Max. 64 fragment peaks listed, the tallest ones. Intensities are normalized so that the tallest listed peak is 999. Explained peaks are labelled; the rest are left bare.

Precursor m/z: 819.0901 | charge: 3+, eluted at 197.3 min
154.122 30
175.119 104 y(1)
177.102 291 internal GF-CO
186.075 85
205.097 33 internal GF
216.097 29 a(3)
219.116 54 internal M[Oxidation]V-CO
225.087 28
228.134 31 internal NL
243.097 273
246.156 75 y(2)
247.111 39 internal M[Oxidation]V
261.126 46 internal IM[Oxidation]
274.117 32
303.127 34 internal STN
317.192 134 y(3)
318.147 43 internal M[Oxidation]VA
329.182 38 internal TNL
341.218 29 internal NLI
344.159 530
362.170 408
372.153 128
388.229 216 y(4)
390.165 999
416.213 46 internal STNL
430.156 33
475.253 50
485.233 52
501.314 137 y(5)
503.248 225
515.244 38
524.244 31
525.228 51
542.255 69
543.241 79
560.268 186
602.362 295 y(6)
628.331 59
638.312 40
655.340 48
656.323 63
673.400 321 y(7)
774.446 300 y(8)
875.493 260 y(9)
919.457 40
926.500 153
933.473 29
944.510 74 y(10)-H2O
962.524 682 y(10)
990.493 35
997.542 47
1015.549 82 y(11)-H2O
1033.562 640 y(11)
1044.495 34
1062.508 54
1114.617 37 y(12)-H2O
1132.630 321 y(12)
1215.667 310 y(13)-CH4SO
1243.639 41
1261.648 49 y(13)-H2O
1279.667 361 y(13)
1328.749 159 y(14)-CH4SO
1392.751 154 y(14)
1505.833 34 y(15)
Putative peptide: ADGFIGSSTNLIM[Oxidation]VASTTATLAAAR (0.99)
Calculated mass: 2454.2424 Da
Precursor error: +2.5 ppm
Bond coverage: 15 of 24
Source protein: Photosystem I reaction center subunit psaK, chloroplastic (PSAK, P14225)
Species: Chlamydomonas reinhardtii
Observed mass: 2454.248 Da

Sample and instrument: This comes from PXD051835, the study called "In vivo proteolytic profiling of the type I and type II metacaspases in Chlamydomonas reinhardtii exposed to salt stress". The analysed material came from Chlamydomonas reinhardtii. Cell lysis, protein N-termini and lysines butyrylated with light (wild type) or heavy 13C4 (mutant) NHS-butyrate, 1:1 mixing, ArgC-like trypsin digestion, SCX N-terminal peptide enrichment, methionine oxidation; nanoLC C18, Q Exactive HF DDA top-8. Recorded for this sample: material: cells; extract: N-terminal peptides enriched by strong cation exchange; mix: wild type (light label) and metacaspase mutant (heavy label). The sample was digested using trypsin. How were the spectra acquired? On Q Exactive HF, using HCD.